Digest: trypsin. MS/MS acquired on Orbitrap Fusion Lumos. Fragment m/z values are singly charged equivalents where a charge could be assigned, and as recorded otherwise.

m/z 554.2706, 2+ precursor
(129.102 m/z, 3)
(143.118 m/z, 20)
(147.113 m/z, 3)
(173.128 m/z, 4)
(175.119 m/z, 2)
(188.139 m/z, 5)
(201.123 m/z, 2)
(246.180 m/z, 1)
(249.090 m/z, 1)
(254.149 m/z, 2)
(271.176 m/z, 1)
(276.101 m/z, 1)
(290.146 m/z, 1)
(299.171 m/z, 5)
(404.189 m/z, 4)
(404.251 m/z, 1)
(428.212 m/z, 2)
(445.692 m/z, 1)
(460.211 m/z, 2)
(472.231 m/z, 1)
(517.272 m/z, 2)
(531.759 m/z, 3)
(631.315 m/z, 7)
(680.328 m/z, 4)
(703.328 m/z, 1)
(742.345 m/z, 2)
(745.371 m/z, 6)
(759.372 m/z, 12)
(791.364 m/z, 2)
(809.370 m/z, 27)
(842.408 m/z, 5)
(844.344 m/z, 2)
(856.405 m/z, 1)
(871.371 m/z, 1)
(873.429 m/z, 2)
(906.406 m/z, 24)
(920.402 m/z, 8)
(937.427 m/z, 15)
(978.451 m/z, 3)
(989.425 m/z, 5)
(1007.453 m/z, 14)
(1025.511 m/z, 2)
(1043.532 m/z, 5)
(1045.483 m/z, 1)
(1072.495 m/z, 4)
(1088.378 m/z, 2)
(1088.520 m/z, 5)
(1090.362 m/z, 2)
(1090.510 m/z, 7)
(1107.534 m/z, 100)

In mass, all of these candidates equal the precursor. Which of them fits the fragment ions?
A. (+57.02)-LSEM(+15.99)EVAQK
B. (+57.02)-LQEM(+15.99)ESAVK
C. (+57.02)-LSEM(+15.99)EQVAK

Candidate B. Matches among the b and y ions: 2 for A, 8 for B and 2 for C.

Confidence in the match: 85%
Explained peaks: 129.102: y(1)-H2O+, 143.118: a(1)+, 147.113: y(1)+, 246.180: y(2)+, 271.176: a(2)+, 299.171: b(2)+, 404.251: y(4)+, 428.212: b(3)+, 460.211: y(8)-H2O++, 680.328: y(6)+, 745.371: y(7)-CH4SO+, 791.364: y(7)-H2O+, 809.370: y(7)+, 844.344: b(7)-H2O+, 873.429: y(8)-CH4SO+, 920.402: y(8)-NH3+, 937.427: y(8)+, 1107.534: precursor+